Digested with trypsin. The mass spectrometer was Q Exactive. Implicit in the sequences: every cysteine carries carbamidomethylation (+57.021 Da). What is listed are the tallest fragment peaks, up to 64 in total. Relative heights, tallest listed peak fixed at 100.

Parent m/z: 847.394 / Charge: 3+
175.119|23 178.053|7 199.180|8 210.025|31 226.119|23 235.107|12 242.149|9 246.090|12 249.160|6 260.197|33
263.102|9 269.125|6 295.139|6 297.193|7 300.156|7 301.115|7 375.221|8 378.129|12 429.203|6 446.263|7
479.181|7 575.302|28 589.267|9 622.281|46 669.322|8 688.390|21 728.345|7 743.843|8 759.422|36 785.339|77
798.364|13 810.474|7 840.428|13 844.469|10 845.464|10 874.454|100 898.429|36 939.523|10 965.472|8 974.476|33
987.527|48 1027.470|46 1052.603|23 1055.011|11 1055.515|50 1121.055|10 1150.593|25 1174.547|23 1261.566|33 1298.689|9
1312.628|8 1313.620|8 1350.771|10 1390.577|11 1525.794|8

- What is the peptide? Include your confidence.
  FDDTNPAKEDQEYIDAIEADIK
Match probability: 0.99

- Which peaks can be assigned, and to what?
  260.197 (y(2)), 375.221 (y(3)), 446.263 (y(4)), 575.302 (y(5)), 688.390 (y(6)), 759.422 (y(7)), 874.454 (y(8)), 987.527 (y(9)), 1150.593 (y(10)), 974.476 (y(17)^2), 798.364 (y(21)^3), 263.102 (b(2)), 378.129 (b(3)), 479.181 (b(4)), 1390.577 (b(12)), 965.472 (y(17)-H2O^2), 235.107 (a(2)), 297.193 (PAK internal), 300.156 (IDA internal), 669.322 (PAKEDQ internal)